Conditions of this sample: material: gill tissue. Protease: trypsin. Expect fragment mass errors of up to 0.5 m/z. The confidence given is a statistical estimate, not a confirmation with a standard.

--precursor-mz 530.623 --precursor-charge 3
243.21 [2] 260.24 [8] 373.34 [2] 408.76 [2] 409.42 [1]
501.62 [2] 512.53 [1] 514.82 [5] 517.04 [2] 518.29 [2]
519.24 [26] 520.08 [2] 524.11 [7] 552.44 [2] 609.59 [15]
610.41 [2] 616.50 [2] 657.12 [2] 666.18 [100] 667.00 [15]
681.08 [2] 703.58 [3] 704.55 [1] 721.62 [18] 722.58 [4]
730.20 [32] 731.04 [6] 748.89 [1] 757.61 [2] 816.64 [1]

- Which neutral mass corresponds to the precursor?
  The expression (m/z − 1.00728) × 3 evaluates to 1588.847 Da.

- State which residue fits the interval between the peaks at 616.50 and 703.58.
  Subtraction gives 87.08, which matches the residue mass of serine (S) (87.03).

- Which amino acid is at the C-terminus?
  K = lysine.

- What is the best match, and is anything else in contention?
  MQLNASEISDLIKK
Certainty: very strong, 99%

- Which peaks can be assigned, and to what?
  y12^2 666.18, y13^2 730.20, y11^2 609.59, b2 260.24, y6 703.58, y7^2 408.76, y5 616.50, b2-NH3 243.21, b3 373.34, y7 816.64, y6 isotope 704.55

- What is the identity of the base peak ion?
  What appears at m/z 666.18 is y12^2, namely the last 12 residues (LNASEISDLIKK), charge 2+.

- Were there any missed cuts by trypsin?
  1 in total, after K13.